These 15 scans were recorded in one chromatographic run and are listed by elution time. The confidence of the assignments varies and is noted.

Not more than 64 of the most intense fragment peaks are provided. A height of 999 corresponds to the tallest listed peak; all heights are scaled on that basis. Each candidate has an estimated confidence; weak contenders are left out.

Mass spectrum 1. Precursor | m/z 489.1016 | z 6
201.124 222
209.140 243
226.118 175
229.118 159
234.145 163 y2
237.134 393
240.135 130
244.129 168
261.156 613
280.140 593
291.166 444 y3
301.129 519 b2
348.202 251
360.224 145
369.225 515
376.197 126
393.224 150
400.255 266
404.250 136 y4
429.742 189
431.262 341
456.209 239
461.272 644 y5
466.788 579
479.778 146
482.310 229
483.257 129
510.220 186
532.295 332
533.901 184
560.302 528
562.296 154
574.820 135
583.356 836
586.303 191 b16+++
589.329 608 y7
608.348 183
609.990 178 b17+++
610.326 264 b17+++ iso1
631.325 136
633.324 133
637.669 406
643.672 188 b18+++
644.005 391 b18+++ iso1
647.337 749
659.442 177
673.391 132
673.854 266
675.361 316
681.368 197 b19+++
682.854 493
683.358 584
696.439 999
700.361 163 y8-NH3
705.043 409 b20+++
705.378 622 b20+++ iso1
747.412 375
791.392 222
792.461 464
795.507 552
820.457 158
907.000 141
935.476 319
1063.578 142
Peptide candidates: {"YHGGESLIHKPTSLVHATLAVQGAGLGSK at M+1": "90%"}

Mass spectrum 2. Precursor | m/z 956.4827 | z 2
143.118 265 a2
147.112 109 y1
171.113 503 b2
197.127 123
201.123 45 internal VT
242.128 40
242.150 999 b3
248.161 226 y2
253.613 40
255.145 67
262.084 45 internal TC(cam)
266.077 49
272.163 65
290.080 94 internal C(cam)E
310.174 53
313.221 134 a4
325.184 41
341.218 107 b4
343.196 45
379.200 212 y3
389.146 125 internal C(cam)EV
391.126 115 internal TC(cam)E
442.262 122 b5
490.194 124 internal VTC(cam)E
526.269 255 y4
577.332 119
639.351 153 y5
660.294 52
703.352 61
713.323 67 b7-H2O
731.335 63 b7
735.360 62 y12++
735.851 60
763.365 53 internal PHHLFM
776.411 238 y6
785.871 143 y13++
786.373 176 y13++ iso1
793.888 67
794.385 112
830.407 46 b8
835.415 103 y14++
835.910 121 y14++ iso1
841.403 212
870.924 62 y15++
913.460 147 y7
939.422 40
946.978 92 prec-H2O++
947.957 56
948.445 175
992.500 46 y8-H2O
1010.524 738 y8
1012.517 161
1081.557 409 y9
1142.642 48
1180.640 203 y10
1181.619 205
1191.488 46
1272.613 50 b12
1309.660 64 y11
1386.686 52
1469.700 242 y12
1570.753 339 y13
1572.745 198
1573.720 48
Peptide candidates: {"GLAVTC(cam)EVAPHHLFMTK at M+1": "99%"}

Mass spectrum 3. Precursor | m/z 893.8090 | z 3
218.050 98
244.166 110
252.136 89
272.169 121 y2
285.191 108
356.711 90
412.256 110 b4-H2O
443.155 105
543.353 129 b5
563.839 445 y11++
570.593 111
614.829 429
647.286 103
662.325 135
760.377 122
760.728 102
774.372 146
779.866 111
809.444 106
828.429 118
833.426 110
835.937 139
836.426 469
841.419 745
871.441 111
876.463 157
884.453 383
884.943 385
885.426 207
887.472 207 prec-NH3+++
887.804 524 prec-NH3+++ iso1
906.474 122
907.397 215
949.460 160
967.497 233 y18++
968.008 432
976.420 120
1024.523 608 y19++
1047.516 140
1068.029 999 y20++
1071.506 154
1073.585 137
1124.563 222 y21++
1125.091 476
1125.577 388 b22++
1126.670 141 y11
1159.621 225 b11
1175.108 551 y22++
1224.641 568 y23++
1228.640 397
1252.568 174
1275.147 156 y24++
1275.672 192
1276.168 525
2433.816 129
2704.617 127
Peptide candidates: {"KTVTLSNGNMLNYDSVLIATGGRPR at M+2": "90%"}

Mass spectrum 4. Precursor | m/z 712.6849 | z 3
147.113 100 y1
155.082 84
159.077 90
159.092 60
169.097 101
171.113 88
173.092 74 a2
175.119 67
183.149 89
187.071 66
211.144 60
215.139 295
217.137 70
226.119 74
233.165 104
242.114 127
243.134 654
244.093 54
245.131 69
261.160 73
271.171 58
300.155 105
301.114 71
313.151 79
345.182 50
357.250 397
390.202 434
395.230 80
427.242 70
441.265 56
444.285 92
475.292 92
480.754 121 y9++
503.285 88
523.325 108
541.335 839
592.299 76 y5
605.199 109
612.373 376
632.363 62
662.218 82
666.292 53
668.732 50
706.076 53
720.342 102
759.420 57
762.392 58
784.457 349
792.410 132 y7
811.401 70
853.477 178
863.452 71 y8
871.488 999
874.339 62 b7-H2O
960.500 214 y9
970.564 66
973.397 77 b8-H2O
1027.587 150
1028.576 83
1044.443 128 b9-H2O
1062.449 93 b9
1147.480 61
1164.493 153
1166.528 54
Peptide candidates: {"EADEFYHVAIPASLTSEQK at M+1": "90%"}

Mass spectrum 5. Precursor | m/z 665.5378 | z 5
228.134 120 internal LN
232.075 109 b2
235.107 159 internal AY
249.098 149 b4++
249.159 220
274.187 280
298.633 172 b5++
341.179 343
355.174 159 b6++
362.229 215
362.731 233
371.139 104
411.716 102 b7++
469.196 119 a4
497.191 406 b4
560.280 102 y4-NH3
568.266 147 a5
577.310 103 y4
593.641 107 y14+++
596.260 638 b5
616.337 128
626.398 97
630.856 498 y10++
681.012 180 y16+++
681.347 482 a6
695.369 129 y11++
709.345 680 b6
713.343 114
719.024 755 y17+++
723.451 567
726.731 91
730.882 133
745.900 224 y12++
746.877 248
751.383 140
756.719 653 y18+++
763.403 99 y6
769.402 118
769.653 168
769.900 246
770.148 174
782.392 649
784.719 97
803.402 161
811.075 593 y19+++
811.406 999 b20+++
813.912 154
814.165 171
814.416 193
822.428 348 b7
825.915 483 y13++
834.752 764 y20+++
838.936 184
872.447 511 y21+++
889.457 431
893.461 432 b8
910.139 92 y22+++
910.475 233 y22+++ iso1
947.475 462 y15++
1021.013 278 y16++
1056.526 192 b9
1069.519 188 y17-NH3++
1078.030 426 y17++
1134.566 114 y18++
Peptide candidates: {"AC(cam)QHVILAYLNFDKC(cam)TELRVESVW(diox)ALR": "85%"}

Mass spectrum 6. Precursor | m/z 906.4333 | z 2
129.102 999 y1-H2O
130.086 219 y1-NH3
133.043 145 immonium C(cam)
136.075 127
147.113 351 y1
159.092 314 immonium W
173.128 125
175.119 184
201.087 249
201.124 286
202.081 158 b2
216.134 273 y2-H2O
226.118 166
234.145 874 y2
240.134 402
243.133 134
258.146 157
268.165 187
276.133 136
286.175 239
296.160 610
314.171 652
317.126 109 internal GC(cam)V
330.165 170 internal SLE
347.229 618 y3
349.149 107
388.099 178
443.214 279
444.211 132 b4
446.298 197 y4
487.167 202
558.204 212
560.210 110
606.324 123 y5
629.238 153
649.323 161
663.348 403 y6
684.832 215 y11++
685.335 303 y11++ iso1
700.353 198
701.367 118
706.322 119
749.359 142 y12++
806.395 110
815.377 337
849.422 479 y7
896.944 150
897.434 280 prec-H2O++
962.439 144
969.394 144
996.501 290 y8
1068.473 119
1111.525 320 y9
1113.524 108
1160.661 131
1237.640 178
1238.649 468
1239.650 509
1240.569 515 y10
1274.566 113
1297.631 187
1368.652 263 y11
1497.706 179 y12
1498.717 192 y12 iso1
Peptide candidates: {"(carb)-ASLEKEDFWGC(cam)VLSK": "90%"}

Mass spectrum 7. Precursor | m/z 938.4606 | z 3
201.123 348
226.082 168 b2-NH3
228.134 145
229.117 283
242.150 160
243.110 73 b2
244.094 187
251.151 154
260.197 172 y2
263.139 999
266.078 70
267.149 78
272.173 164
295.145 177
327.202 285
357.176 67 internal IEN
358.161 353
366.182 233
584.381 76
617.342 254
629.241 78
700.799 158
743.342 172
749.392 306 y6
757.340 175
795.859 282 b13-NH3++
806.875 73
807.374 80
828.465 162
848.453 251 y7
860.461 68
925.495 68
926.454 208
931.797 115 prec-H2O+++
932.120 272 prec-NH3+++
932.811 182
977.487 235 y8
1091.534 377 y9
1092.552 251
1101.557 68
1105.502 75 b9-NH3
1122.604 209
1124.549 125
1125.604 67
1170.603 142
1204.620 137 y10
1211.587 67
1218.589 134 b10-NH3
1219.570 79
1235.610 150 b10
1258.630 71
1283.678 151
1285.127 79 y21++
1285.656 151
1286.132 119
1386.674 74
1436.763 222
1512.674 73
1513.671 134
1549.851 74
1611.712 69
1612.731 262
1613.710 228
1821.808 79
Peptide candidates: {"QNTETYRQTIENELNEVC(cam)ETVLK at M+2": "90%"}

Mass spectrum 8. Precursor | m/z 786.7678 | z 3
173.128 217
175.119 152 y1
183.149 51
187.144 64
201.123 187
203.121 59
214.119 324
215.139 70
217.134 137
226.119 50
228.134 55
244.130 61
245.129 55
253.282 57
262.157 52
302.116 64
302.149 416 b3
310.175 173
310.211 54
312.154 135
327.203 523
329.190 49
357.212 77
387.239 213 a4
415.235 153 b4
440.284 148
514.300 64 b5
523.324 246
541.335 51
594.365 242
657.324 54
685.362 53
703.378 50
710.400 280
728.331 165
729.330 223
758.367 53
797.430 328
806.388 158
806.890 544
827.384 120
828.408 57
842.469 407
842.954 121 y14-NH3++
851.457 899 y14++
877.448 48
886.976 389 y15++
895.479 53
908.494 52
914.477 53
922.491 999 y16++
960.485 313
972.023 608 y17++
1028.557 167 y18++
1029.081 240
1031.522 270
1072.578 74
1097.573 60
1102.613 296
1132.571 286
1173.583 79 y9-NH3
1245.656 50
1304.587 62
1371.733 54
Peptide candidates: {"GPFLVAAPLSTLPNWVSEFRR at M+1": "90%"}

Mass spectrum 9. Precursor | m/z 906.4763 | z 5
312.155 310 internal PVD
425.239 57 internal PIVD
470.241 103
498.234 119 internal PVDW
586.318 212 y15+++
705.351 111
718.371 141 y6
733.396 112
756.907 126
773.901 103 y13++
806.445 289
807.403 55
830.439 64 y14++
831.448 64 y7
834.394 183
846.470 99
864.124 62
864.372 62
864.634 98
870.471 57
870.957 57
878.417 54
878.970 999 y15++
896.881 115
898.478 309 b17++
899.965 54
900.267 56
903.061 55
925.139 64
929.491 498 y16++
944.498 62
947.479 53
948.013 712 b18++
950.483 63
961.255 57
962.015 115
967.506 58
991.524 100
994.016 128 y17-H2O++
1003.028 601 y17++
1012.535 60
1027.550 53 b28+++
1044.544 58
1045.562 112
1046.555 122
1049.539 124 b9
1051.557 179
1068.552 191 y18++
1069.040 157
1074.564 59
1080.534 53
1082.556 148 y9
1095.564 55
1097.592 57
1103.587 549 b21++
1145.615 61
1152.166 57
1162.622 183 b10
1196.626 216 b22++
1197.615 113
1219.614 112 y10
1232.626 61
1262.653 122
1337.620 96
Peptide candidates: {"WPHDVTSLLLPASHGALVPVDWMFTPIVDLHNHIINSEQK at M+1": "90%"}

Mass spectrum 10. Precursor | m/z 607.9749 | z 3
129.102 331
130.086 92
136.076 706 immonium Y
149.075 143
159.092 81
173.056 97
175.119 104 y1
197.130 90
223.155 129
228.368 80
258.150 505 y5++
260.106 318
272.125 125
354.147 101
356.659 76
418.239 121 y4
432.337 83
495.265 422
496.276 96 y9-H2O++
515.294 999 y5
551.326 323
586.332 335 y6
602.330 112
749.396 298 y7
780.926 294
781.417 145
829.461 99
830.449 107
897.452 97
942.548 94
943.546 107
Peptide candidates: {"FTMGIFDIFYAPSVGR at M+1": "90%"}

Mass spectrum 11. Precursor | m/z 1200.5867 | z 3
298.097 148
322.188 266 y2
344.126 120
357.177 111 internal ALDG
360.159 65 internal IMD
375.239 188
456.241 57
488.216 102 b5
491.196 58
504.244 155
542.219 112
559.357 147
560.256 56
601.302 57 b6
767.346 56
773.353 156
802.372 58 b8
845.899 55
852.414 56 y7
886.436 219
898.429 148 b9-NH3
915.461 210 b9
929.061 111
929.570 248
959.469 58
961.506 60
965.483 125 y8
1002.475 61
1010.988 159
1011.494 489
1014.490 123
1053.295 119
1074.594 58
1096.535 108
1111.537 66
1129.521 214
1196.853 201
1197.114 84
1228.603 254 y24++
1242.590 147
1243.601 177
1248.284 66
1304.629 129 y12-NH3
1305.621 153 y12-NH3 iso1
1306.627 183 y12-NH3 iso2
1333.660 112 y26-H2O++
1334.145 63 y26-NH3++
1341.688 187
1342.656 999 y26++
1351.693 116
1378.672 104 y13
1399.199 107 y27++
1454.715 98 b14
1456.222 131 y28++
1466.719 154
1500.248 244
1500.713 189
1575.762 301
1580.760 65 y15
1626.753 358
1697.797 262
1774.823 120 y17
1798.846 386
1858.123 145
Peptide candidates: {"GAIMDLSNLPMPTIAALDGHAMGGGLELALAC(cam)DFR at M+1": "90%"}

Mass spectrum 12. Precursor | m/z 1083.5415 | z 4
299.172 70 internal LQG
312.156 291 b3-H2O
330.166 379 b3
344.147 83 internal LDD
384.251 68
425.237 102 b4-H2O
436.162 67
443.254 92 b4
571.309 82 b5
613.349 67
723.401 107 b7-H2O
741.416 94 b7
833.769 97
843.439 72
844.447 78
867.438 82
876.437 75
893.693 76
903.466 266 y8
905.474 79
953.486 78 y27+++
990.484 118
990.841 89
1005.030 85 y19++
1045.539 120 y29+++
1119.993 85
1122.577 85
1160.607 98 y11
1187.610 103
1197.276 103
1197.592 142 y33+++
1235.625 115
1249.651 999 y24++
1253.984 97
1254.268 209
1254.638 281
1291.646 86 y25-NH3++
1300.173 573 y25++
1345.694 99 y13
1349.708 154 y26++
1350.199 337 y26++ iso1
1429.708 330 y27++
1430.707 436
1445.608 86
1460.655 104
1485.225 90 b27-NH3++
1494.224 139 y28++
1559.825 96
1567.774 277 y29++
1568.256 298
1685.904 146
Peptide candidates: {"LDTLQGLLDDIFQ(deam)C(cam)VTPSAFSHSLLVNNAGSLGDLSRPMK": "80%", "LDTLQGLLDDIFQC(cam)VTPSAFSHSLLVNNAGSLGDLSRPMK at M+1": "5%"}
Either deamidation, or the instrument picked a heavier isotope.

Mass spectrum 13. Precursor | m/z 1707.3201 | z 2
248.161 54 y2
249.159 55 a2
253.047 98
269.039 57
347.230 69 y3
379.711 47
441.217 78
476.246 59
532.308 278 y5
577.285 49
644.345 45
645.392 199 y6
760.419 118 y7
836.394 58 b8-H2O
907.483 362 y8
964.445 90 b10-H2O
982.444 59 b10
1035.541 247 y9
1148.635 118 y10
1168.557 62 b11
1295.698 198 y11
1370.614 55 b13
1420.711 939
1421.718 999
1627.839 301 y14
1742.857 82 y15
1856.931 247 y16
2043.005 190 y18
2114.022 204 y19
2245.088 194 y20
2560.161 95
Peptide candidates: {"LYTQAGGYGAWMASVNDGFQFLQFDLGQVTK at M+1": "99%"}

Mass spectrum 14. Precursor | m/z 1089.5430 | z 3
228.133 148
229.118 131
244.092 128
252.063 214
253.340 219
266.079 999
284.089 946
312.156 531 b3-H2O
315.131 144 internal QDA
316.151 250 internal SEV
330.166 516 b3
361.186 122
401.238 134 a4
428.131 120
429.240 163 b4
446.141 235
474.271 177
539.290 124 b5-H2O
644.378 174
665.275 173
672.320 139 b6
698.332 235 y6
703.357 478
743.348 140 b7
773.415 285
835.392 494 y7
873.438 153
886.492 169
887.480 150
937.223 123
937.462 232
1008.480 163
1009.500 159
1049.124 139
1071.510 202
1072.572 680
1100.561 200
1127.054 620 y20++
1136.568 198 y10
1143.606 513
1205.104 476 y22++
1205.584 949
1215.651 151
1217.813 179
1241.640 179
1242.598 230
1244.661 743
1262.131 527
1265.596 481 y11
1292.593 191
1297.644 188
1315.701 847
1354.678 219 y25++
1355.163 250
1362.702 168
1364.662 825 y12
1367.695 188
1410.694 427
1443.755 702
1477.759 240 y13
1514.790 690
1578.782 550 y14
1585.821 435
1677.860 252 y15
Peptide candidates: {"LSEVQDALGVSLDEMVTIVESTLHSEAYTK at M+2": "99%"}

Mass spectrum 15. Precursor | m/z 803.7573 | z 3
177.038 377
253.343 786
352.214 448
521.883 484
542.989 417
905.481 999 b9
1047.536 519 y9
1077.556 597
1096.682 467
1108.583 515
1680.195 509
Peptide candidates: {"GRSLVTSGFVENIQDTTNEIVK at M+2": "60%"}

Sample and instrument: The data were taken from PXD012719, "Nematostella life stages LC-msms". The sample originates from Nematostella vectensis. Proteolysis was carried out with trypsin. Peptides were fragmented with HCD and the spectra were recorded on Q Exactive.